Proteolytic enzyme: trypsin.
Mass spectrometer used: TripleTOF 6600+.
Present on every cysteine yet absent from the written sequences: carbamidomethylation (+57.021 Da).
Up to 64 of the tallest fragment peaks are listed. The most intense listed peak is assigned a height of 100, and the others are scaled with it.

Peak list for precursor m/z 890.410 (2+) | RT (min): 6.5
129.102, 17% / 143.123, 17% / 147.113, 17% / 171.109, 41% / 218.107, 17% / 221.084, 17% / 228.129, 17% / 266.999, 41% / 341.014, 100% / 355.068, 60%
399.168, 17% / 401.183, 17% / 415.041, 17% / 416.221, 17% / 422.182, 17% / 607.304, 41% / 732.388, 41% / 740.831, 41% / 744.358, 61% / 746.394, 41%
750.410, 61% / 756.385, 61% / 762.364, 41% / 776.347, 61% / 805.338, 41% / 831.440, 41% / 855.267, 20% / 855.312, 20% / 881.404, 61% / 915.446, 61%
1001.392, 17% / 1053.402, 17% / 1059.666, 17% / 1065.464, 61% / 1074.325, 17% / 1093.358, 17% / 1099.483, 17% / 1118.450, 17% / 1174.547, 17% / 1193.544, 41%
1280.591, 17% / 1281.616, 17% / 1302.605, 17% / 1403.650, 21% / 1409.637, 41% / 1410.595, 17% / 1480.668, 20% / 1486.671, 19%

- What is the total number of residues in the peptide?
  Length: 16 residues.

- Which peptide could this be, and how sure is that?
  VAEAESKEAEEETETK [confident]

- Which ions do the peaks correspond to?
  129.102 (y1-H2O), 147.113 (y1), 607.304 (y5), 740.831 (y13++), 881.404 (prec-H2O++), 915.446 (b9), 1065.464 (y9), 1193.544 (y10), 1280.591 (y11), 1409.637 (y12), 1480.668 (y13)

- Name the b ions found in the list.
  b9.